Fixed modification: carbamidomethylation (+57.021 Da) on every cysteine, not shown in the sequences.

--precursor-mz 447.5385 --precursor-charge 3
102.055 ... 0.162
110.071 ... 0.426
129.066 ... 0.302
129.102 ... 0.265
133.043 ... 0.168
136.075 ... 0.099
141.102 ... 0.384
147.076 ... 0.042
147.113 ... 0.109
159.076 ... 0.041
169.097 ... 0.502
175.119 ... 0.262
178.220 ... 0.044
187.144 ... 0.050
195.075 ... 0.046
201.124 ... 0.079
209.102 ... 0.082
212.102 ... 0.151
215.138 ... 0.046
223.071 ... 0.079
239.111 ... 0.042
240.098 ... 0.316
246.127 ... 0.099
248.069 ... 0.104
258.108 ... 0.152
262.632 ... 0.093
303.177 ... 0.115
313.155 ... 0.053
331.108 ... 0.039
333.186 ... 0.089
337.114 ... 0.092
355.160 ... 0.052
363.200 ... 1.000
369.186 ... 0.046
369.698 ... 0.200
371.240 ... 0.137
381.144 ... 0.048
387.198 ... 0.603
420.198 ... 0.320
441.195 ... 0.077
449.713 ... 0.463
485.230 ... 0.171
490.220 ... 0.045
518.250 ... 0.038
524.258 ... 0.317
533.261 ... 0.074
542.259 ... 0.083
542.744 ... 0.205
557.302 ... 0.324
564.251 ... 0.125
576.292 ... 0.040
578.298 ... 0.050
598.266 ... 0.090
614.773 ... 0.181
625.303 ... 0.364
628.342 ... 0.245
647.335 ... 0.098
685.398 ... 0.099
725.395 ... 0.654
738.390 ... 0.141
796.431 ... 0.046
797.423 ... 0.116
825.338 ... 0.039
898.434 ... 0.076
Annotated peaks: 175.119 is y1, 387.198 is y3, 524.258 is y4, 262.632 is y4^2, 625.303 is y5, 313.155 is y5^2, 738.390 is y6, 369.698 is y6^2, 449.713 is y7^2, 485.230 is y8^2, 542.259 is y9^2, 258.108 is b2, 369.186 is y3-H2O, 441.195 is y7-NH3^2, 240.098 is b2-H2O, 102.055 is a1, 110.071 is Imm-H, 133.043 is Imm-C(cam)
First choice: EQNACLTHPDR - very strong, 99%
Modified residues: only the fixed ones
Monoisotopic mass: 1339.5939 Da
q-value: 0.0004
Residues the ladder does not order: E1-Q2, P9-D10

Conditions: Sample conditions: run type: standard; material: synthetic tryptic peptide pool. Instrument: Orbitrap Fusion ETD; fragmentation: HCD. The peptides are synthetic standards.